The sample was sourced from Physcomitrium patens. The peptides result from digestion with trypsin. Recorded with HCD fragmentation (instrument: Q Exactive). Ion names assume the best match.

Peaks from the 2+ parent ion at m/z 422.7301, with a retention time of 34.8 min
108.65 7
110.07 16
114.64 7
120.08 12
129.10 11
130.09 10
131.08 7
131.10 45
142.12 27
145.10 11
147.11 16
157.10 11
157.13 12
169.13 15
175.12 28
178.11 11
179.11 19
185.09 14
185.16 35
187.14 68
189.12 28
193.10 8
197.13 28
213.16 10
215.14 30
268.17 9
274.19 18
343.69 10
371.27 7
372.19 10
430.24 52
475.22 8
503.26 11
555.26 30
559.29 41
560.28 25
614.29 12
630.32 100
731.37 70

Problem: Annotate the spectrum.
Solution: y1 175.12 | y4 430.24 | y5 559.29 | y6 630.32 | y7 731.37 | b2 215.14 | b2-18 197.13 | b3-18 268.17 | a2 187.14

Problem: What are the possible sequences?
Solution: ITAEGPTR
P(correct): 99%

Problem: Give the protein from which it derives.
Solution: Plastid lipid-associated protein/fibrillin conserved domain-containing protein (LOC112287534, A0A7I3ZYK4), residues 214 to 221.

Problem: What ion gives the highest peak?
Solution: The signal at m/z 630.32 is annotated y6: the last 6 residues (AEGPTR), charge 1+.

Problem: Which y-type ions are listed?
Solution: y1, y4, y5, y6 and y7.